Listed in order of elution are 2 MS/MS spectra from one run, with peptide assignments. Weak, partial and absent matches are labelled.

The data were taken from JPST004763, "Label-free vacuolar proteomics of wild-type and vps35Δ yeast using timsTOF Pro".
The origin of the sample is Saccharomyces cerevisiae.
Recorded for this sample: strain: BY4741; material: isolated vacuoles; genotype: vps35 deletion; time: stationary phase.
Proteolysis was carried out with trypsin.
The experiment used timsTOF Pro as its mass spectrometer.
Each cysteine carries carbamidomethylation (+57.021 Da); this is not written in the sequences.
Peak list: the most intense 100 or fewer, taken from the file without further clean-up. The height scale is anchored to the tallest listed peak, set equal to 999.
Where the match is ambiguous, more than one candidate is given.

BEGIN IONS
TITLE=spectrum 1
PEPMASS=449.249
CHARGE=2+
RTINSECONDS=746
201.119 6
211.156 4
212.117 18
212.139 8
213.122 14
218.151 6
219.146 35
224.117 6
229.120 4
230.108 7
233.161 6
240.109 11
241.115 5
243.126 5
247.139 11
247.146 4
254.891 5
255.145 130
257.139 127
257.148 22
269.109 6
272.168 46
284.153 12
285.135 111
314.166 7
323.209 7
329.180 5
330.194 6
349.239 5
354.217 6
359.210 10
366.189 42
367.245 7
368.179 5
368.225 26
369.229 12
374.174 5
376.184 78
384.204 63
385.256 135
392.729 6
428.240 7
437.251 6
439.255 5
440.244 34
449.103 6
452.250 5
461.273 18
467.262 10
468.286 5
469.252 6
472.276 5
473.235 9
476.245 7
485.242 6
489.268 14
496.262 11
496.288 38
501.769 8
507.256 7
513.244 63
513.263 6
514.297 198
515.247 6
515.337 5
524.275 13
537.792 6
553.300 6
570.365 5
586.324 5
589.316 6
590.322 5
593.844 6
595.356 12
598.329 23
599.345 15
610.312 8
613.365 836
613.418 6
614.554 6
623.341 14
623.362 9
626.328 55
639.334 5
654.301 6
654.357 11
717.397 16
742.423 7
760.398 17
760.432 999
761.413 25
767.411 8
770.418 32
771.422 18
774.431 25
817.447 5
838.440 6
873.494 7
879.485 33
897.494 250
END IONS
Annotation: nothing assigned
Top hit: unidentified

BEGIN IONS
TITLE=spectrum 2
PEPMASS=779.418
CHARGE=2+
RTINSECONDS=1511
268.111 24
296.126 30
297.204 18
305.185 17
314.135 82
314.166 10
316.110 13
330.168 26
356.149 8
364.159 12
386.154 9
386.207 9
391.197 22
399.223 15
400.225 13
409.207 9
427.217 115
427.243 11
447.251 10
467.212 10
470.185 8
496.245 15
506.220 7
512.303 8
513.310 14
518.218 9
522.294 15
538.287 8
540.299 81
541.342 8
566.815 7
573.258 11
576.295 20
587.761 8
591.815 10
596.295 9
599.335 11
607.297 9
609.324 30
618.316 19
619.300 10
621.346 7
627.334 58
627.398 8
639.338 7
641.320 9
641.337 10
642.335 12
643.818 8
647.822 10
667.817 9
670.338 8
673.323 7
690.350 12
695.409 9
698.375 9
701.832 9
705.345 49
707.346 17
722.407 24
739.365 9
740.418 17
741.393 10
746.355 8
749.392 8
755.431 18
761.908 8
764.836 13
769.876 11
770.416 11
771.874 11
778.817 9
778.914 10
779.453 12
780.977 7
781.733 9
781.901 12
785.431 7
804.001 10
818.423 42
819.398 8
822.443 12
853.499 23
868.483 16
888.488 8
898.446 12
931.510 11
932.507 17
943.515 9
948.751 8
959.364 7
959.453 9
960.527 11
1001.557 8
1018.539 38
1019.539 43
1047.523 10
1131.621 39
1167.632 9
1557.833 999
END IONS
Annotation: nothing assigned
Top hit: unknown